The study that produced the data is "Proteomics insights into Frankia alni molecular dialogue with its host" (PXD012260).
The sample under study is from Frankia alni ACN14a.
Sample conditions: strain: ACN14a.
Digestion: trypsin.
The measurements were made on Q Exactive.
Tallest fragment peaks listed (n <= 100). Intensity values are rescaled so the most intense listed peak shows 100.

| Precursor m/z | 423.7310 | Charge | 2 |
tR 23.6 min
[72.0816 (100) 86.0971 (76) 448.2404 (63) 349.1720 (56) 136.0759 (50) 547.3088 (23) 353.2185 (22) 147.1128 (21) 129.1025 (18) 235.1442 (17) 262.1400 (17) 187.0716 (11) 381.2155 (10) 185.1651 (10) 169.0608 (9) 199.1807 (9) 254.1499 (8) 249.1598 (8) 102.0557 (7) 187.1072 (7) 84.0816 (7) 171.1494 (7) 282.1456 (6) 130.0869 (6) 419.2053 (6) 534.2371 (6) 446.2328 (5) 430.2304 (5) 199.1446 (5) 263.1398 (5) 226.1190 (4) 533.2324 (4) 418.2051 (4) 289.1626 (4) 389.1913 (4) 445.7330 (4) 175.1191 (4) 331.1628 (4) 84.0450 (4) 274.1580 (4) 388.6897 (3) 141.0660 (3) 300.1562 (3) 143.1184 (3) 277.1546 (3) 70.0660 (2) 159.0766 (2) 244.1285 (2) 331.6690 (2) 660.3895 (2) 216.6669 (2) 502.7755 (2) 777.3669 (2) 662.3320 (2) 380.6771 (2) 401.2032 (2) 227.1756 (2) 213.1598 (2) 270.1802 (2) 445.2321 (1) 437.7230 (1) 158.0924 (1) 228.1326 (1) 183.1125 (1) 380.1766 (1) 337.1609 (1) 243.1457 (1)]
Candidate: EGLVVSDK [99%]
Formula: C36H63N9O14
Calculated monoisotopic mass: 845.4494 Da
Precursor error: -2.4 ppm
Matched intensity: 71%
Bonds covered: 6 of 7
Species: Frankia alni
Order taken from the database: E1-G2
Marked peaks: 72.08 [Imm-V], 86.10 [Imm-L/I], 448.24 [y4], 349.17 [y3], 547.31 [y5], 147.11 [y1], 129.10 [y1-H2O], 262.14 [y2], 187.07 [b2], 381.22 [b4-H2O], 185.17 [int LV-CO], 169.06 [b2-H2O], 102.06 [a1], 187.11 [int VS], 84.08 [Imm-K-NH3], 171.15 [int VV-CO], 282.15 [b3-H2O], 130.09 [y1-NH3], 430.23 [y4-H2O], 199.14 [int VV], 331.16 [y3-H2O], 84.05 [Imm-E-H2O], 274.16 [y5²⁺], 300.16 [b3], 159.08 [a2], 244.13 [y2-H2O], 660.39 [y6], 401.20 [int VVSD], 213.16 [int LV], 270.18 [int GLV]